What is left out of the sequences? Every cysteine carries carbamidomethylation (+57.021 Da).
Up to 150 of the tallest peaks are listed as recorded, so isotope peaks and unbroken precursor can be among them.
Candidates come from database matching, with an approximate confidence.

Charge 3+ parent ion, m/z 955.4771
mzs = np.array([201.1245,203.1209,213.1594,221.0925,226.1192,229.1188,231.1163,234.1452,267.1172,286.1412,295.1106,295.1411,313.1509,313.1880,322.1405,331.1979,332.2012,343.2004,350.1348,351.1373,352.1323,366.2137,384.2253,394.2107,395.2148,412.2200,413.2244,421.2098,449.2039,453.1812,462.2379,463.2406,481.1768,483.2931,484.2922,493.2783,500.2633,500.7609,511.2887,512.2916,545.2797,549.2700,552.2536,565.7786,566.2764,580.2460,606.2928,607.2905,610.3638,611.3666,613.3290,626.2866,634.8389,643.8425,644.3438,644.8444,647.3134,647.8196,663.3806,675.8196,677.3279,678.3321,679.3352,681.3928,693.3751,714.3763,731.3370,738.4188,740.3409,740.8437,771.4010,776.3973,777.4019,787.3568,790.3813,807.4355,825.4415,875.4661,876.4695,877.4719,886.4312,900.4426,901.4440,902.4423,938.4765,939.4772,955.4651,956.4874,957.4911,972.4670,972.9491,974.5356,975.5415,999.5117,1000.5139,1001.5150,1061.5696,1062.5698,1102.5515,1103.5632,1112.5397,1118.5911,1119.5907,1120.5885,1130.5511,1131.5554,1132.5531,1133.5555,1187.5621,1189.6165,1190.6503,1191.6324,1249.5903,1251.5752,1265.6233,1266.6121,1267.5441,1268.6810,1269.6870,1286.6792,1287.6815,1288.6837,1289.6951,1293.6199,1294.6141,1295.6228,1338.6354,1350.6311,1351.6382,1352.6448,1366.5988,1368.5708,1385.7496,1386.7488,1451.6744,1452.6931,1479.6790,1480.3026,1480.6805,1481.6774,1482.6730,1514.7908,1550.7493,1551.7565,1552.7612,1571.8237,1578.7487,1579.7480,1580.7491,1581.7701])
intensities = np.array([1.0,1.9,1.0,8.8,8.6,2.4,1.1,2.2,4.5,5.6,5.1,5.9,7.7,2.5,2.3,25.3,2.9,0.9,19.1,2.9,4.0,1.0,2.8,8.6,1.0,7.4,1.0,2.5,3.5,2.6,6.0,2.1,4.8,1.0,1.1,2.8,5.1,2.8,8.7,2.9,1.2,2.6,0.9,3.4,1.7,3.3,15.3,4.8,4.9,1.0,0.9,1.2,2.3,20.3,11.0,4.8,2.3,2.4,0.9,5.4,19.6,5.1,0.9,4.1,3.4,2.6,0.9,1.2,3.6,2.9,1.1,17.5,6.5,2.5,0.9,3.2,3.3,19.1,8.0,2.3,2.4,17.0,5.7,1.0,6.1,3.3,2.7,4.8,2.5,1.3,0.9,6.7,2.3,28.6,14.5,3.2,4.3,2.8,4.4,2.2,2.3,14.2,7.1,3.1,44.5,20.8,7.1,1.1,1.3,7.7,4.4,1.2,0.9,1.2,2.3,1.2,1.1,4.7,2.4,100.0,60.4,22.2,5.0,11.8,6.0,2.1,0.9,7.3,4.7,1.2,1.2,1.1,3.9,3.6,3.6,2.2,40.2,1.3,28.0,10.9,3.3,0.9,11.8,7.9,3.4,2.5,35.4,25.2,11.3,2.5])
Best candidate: IVDRETGEVMYGEVPAGSVVVAGSMPSK (confidence 0.99)
PTMs: none
Molecular formula: C123H202N32O42S2
Theoretical neutral mass: 2863.4096 Da
Explained intensity: 89%
Bonds covered: 24 of 27
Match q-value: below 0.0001
Organism: Paracoccus denitrificans
Order not fixed by the main ion series: I1-V2, D3-R4, S27-K28
Peak annotations:
internal EV-CO: 201.1245
internal VM-CO: 203.1209
b(2): 213.1594
internal YG: 221.0925
internal PAG: 226.1192
internal EV: 229.1188
internal VM: 231.1163
y(2): 234.1452
internal MY-CO: 267.1172
internal GEV: 286.1412
internal MY: 295.1106
internal PAGS: 313.1509
y(3)-H2O: 313.1880
y(3): 331.1979
y(3) isotope: 332.2012
internal GSVV: 343.2004
internal YGE: 350.1348
internal YGE isotope: 351.1373
internal MYG: 352.1323
internal PAGSV: 412.2200
internal PAGSV isotope: 413.2244
internal YGEV: 449.2039
y(4): 462.2379
y(4) isotope: 463.2406
internal MYGE: 481.1768
b(4): 484.2922
b(9)²⁺: 500.2633
b(9)²⁺ isotope: 500.7609
internal PAGSVV: 511.2887
internal PAGSVV isotope: 512.2916
y(5): 549.2700
b(10)²⁺: 565.7786
b(10)²⁺ isotope: 566.2764
y(6): 606.2928
y(6) isotope: 607.2905
b(5): 613.3290
y(14)-H2O²⁺: 634.8389
y(14)²⁺: 643.8425
y(14)²⁺ isotope: 644.3438
y(14)²⁺ 2nd isotope: 644.8444
b(11)²⁺: 647.3134
b(11)²⁺ isotope: 647.8196
b(12)²⁺: 675.8196
y(7): 677.3279
y(7) isotope: 678.3321
y(7) 2nd isotope: 679.3352
y(15)²⁺: 693.3751
b(6): 714.3763
b(13)-H2O²⁺: 731.3370
b(13)²⁺: 740.3409
b(13)²⁺ isotope: 740.8437
b(7): 771.4010
y(8): 776.3973
y(8) isotope: 777.4019
y(9): 875.4661
y(9) isotope: 876.4695
y(9) 2nd isotope: 877.4719
b(8): 900.4426
b(8) isotope: 901.4440
b(8) 2nd isotope: 902.4423
y(10): 974.5356
y(10) isotope: 975.5415
b(9): 999.5117
b(9) isotope: 1000.5139
b(9) 2nd isotope: 1001.5150
y(11): 1061.5696
y(11) isotope: 1062.5698
a(10): 1102.5515
a(10) isotope: 1103.5632
b(10)-H2O: 1112.5397
y(12): 1118.5911
y(12) isotope: 1119.5907
y(12) 2nd isotope: 1120.5885
b(10): 1130.5511
b(10) isotope: 1131.5554
b(10) 2nd isotope: 1132.5531
b(10) 3rd isotope: 1133.5555
y(13): 1189.6165
a(11): 1265.6233
y(14): 1286.6792
y(14) isotope: 1287.6815
y(14) 2nd isotope: 1288.6837
y(14) 3rd isotope: 1289.6951
b(11): 1293.6199
b(11) isotope: 1294.6141
b(11) 2nd isotope: 1295.6228
b(12): 1350.6311
b(12) isotope: 1351.6382
b(12) 2nd isotope: 1352.6448
y(15): 1385.7496
y(15) isotope: 1386.7488
b(13): 1479.6790
b(13) isotope: 1480.6805
b(13) 2nd isotope: 1481.6774
b(13) 3rd isotope: 1482.6730
y(16): 1514.7908
a(14): 1550.7493
a(14) isotope: 1551.7565
a(14) 2nd isotope: 1552.7612
y(17): 1571.8237
b(14): 1578.7487
b(14) isotope: 1579.7480
b(14) 2nd isotope: 1580.7491

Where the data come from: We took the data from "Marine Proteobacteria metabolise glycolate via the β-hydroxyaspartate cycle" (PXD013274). The sample under study is from Paracoccus denitrificans PD1222. The peptides result from digestion with trypsin. The mass spectrometer was Q Exactive.